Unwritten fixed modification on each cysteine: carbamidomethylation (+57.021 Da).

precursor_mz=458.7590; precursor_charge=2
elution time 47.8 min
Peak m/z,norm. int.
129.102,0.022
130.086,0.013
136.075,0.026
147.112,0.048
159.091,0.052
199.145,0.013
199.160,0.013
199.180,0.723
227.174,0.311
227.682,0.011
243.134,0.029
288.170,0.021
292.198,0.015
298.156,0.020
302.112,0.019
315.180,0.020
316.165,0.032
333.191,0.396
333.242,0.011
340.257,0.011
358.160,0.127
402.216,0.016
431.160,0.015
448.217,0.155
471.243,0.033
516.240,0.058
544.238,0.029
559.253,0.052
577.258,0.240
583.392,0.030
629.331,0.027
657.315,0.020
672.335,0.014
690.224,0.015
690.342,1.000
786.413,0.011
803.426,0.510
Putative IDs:
#1 ILIEDWK (confidence 99%)
Molecular formula: C44H69N9O12
Theoretical neutral mass: 915.5066 Da
Error: -3.4 ppm
Cleavages seen: 6 of 6
Species: Homo sapiens
Stretches of unproven order: none
Ion assignments: [(129.10, "y1-H2O+"), (130.09, "y1-NH3+"), (147.11, "y1+"), (159.09, "imm W"), (199.18, "a2+"), (227.17, "b2+"), (243.13, "internal IE"), (302.11, "internal DW"), (315.18, "y2-H2O+"), (316.17, "y2-NH3+"), (333.19, "y2+"), (340.26, "b3+"), (358.16, "internal IED"), (402.22, "y6++"), (448.22, "y3+"), (471.24, "internal LIED"), (544.24, "internal IEDW"), (559.25, "y4-H2O+"), (577.26, "y4+"), (672.34, "y5-H2O+"), (690.34, "y5+"), (803.43, "y6+")]

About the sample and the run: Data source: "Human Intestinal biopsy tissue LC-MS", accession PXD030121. Material from Homo sapiens was analysed. Recorded for this sample: material: colon biopsy tissue; clinical group: severe ulcerative colitis; treatment: none (no infliximab history). Enzyme used for proteolysis: trypsin. Run on Orbitrap Exploris 480, fragmented with HCD.